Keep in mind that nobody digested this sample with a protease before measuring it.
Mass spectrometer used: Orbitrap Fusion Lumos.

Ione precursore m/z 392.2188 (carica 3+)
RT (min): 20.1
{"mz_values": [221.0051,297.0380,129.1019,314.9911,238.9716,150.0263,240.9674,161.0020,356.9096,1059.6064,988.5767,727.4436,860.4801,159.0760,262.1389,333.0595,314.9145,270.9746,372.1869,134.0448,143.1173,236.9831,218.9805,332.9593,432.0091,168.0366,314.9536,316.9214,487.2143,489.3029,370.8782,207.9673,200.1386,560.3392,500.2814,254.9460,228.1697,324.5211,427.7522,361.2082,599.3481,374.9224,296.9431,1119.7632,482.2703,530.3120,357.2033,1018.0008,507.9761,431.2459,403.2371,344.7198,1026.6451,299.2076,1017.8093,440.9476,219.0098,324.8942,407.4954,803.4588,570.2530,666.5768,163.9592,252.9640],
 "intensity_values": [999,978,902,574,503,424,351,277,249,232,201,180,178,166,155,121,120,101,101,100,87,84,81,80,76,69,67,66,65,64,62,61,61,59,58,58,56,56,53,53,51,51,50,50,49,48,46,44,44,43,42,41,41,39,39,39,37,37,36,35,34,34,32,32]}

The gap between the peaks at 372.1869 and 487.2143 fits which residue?
The spacing comes out at 115.0274. That corresponds to aspartate (D), residue mass 115.0269.

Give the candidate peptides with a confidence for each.
DAKGDKAKVKD, 0.99

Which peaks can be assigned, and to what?
1059.6064: y10, 988.5767: y9, 860.4801: y8, 159.0760: a2, 262.1389: y2, 372.1869: b4, 134.0448: y1, 487.2143: b5, 489.3029: y4, 560.3392: y5, 361.2082: y3, 530.3120: y10^2, 344.7198: y6^2, 803.4588: y7

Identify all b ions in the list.
b4 and b5.

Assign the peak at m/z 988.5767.
m/z 988.5767 is y9: the last 9 residues (KGDKAKVKD), charge 1+.

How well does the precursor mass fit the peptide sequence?
We calculate m/z 392.2191, so the error is -0.7 ppm.